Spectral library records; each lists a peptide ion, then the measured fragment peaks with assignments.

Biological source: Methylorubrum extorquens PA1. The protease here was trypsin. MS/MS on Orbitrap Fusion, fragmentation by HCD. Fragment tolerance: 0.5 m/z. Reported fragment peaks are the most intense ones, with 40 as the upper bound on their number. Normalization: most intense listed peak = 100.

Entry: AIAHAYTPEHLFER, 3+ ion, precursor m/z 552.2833
110.3 [30] <imm H>
129.2 [51]
136.1 [25] <imm Y>
157.1 [62] <a2 or y1-18>
185.1 [40] <b2>
199.1 [42]
209.1 [61]
223.2 [25]
274.0 [26]
338.0 [26]
351.4 [32] <y5^2>
356.1 [68]
364.6 [75] <b7^2 or b10^3>
371.3 [34]
373.1 [33]
418.9 [31]
451.3 [51] <y3>
454.3 [34]
464.3 [50] <b5 or y7^2>
467.3 [71] <y11^3>
478.1 [32] <b9^2>
490.9 [100] <y12^3>
500.9 [28]
515.0 [70] <y8^2>
524.4 [41]
528.5 [47]
544.1 [35]
560.5 [28]
564.4 [46] <y4>
603.1 [30] <b11^2>
614.6 [28]
632.0 [42] <y10^2>
701.3 [38] <y5>
702.3 [31]
719.8 [30]
728.3 [36] <b7>
736.3 [43] <y12^2>
830.6 [24] <y6>
927.4 [25] <y7>
1028.8 [29] <y8>
Match confidence: 99%

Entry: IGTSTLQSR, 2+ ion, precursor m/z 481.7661
129.1 [85]
143.2 [33] <a2>
159.0 [31]
171.1 [71] <b2>
175.1 [43] <y1>
262.1 [28] <y2>
269.1 [19]
270.1 [20]
311.1 [20]
328.3 [26]
357.1 [45]
361.2 [32]
368.1 [31]
368.9 [29]
374.0 [27]
378.6 [52]
384.9 [29]
390.2 [61] <y3>
391.1 [20] <y3 iso1>
393.4 [21]
397.1 [23]
407.5 [33]
416.2 [100]
416.9 [22]
439.9 [23]
445.9 [27]
460.4 [31] <b5>
461.3 [21]
463.6 [24]
472.8 [76] <prec-18^2>
503.3 [69] <y4>
566.5 [25]
604.4 [78] <y5>
618.4 [27]
619.6 [19]
691.5 [63] <y6>
702.5 [26]
792.5 [48] <y7>
831.5 [25] <y8-18>
849.5 [77] <y8>
Match confidence: 99%

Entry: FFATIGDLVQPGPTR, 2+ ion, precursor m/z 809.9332
120.3 [45]
201.1 [13]
267.1 [61] <a2>
268.1 [22]
295.1 [48] <b2>
296.1 [16]
302.1 [23]
366.1 [13] <b3>
367.3 [11]
415.1 [20]
424.8 [10]
449.1 [35] <b4-18>
450.1 [17]
467.1 [17] <b4>
468.3 [15]
471.2 [11]
517.3 [14]
527.3 [100] <y5>
528.3 [33] <y5 iso1>
544.4 [16]
562.2 [18] <b5-18>
619.5 [12] <b6-18>
638.3 [15] <y6-17>
655.4 [22] <y6>
656.3 [13]
701.9 [12]
729.1 [12]
752.7 [10]
754.5 [22] <y7>
755.5 [28]
797.9 [12]
824.4 [13]
850.0 [11]
867.6 [12] <y8>
868.5 [17]
1016.2 [10]
1039.7 [57] <y10>
1040.6 [53]
1041.7 [15]
1254.6 [16]
Match confidence: 99%